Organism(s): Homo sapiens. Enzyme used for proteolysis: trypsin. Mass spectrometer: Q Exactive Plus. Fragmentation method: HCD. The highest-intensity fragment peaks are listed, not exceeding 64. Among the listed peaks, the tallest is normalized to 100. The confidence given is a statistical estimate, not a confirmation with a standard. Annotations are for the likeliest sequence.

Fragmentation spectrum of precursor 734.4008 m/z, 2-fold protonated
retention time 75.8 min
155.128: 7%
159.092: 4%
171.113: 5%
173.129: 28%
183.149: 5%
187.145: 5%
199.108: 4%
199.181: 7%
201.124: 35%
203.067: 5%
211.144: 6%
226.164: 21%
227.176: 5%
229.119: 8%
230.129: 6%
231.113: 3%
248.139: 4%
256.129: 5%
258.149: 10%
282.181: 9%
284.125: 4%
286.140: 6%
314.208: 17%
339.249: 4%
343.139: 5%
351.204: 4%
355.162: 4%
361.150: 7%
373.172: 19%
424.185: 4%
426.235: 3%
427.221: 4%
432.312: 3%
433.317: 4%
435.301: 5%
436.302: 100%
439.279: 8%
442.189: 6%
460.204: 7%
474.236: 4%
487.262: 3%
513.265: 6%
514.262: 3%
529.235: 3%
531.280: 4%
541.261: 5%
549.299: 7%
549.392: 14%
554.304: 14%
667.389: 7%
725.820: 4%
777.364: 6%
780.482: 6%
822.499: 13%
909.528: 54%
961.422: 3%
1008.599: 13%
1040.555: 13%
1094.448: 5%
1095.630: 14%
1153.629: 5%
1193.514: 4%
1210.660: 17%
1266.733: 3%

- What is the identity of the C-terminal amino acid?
  Lysine, written K.

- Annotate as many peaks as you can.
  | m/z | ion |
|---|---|
| 155.13 | y(1) +K[+8.0142] |
| 226.16 | y(2) +A |
| 339.25 | y(3) +L |
| 436.30 | y(4) +P |
| 549.39 | y(5) +L |
| 822.50 | y(7) +SW |
| 909.53 | y(8) +S |
| 1008.60 | y(9) +V |
| 1095.63 | y(10) +S |
| 1210.66 | y(11) +D |
| 258.15 | b(3) +SGL |
| 373.17 | b(4) +D |
| 460.20 | b(5) +S |
| 355.16 | b(4)-H2O |
| 442.19 | b(5)-H2O |
| 541.26 | b(6)-H2O |
| 171.11 | GL internal |
| 183.15 | LP-CO internal |
| 201.12 | LD-CO internal |
| 203.07 | DS internal |
| 211.14 | LP internal |
| 229.12 | LD internal |
| 282.18 | PLA internal |
| 286.14 | GLD internal |
| 343.14 | SSW-H2O internal |
| 361.15 | SSW internal |
| 474.24 | SSWL internal |
| 159.09 | immonium W |

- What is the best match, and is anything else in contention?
  1. SGLDSVSSWLPLAK[+8.0142] (99%)

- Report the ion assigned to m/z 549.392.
  What appears at m/z 549.392 is y(5), namely the last 5 residues (LPLAK), charge 1+.

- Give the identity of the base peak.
  m/z 436.302 is labelled y(4), which refers to the last 4 residues (PLAK), charge 1+.